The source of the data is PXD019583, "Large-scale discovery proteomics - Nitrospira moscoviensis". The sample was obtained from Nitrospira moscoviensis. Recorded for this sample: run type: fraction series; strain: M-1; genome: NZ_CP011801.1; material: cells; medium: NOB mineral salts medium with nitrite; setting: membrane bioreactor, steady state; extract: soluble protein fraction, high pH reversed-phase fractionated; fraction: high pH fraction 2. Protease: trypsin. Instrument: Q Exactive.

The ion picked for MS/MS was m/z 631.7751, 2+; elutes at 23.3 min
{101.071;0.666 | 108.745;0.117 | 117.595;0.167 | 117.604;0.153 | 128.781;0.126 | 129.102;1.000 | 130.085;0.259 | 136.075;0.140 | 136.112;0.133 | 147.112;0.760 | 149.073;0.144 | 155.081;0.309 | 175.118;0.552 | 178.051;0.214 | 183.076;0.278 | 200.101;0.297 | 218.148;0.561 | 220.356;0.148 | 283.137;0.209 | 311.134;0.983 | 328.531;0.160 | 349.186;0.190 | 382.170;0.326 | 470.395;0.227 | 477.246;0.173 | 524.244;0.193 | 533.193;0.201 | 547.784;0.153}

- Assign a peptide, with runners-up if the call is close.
  (-17.03)-QAQAM(+15.99)QEQMAK (confident, 99%)

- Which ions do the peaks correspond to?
  147.112 (y1), 218.148 (y2), 349.186 (y3), 477.246 (y4), 183.076 (b2), 311.134 (b3), 382.170 (b4), 129.102 (y1-H2O), 130.085 (y1-NH3), 155.081 (a2), 283.137 (a3), 200.101 (AQ internal), 101.071 (Imm-Q)

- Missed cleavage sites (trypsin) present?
  Count: 0.

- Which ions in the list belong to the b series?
  b2, b3 and b4.

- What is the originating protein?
  Nucleoid-associated protein NITMOv2_0205 (ybaB, A0A0K2G6T8), residues 14 to 24.

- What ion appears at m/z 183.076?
  For m/z 183.076, the assignment is b2: the first 2 residues (QA), charge 1+.